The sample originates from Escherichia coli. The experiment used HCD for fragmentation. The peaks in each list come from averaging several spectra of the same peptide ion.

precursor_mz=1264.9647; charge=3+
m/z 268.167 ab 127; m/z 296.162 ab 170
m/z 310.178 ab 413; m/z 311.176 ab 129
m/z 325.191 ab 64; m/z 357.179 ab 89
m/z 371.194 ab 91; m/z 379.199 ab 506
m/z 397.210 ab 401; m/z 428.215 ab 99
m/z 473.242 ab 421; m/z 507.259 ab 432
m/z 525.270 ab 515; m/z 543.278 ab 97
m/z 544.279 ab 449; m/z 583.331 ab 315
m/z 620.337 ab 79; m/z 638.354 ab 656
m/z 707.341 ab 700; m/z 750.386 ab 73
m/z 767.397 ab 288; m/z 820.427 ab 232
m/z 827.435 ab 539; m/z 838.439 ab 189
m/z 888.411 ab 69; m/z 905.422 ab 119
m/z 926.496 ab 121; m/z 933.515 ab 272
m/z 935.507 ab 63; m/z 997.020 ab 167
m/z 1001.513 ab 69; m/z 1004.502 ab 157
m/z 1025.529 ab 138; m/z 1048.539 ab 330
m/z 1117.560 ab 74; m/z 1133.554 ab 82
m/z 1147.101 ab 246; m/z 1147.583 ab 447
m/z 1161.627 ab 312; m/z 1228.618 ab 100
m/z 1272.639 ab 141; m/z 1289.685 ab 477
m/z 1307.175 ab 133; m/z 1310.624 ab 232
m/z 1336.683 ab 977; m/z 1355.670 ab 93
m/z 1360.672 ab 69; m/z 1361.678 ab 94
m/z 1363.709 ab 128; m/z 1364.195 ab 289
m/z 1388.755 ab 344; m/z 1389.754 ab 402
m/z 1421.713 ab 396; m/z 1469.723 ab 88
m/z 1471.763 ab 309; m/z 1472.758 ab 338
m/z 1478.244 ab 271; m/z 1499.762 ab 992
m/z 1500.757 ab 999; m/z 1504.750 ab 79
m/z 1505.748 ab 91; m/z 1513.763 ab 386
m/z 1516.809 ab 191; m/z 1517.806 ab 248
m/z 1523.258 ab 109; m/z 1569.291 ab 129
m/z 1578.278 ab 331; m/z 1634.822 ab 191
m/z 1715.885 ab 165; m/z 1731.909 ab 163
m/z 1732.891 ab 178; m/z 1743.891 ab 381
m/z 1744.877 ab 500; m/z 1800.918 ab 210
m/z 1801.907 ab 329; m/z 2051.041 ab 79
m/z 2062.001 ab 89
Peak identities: 310.18 [y2 +YK], 473.24 [y3 +Y], 544.28 [y4 +A], 707.34 [y5 +Y], 820.43 [y6 +I], 933.52 [y7 +L], 1048.54 [y8 +D], 1161.63 [y9 +L], 1289.69 [y10 +Q], 1388.76 [y11 +V], 1516.81 [y12 +Q], 1731.91 [y14 +SQ], 1228.62 [y20^2+], 1364.20 [y22^2+ +N(+0.98)R], 1478.24 [y24^2+ +LD], 1513.76 [y25^2+ +A], 1578.28 [y26^2+ +E], 1634.82 [y27^2+ +L], 296.16 [b3 +Q(-17.03)AI], 397.21 [b4 +T], 525.27 [b5 +Q], 638.35 [b6 +L], 767.40 [b7 +E], 838.44 [b8 +A], 1744.88 [b15], 2062.00 [b18 +GPY], 1355.67 [y22-17^2+], 1469.72 [y24-17^2+], 1504.75 [y25-18^2+], 379.20 [b4-18], 507.26 [b5-18], 268.17 [a3], 357.18 [QLD internal], 371.19 [QLE internal], 311.18 [y2 M+1], 1389.75 [y11 M+1], 1517.81 [y12 M+1], 1732.89 [y14 M+1]
Assignment: Q(-17.03)AITQLEALDN(+0.98)RYPFGPYSQQVQLDLIYAYYK
How sure: 0.98
Modified residues: cyclisation to pyroglutamate on Q1 and deamidation on N11
Formula: C177H258N40O53
Monoisotopic mass: 3791.8723 Da
Explained intensity: 54%
Bonds covered: 21 of 31